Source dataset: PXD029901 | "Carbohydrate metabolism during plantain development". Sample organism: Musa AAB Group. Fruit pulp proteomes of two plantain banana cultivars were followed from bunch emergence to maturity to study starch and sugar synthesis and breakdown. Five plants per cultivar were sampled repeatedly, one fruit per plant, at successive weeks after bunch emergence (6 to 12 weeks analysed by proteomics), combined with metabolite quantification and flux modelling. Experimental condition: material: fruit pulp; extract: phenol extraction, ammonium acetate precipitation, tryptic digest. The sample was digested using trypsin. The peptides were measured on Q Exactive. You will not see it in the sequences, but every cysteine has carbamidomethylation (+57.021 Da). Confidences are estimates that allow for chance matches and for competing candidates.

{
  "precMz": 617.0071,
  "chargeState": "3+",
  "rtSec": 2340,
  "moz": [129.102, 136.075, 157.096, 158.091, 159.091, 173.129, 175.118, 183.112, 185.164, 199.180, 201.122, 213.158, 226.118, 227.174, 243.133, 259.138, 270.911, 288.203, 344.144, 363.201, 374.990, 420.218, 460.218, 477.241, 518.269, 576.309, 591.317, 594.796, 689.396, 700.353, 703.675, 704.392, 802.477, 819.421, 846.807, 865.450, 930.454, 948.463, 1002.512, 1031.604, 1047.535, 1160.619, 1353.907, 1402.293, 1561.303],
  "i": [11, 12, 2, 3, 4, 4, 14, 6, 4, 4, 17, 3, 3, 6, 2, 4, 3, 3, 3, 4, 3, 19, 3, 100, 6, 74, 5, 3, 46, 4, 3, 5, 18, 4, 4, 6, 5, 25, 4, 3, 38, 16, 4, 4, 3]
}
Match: LSFKDIDEVILVGGSTR 50%; else LSFKDLDEVILVGGSTR 50%
Marked peaks for the leading candidate: y1 = 175.118, y3 = 363.201, y4 = 420.218, y5 = 477.241, y6 = 576.309, y7 = 689.396, y8 = 802.477, b2 = 201.122, b5 = 591.317, b6 = 704.392, b7 = 819.421, b8 = 948.463, b9 = 1047.535, b10 = 1160.619, y1-NH3 = 158.091, y2-NH3 = 259.138, y5-NH3 = 460.218, b2-H2O = 183.112, b8-H2O = 930.454, a2 = 173.129, internal-VG-CO = 129.102, internal-VG = 157.096, internal-VI-CO = 185.164, internal-IL-CO = 199.180, internal-VI = 213.158, internal-IL = 227.174, internal-DID = 344.144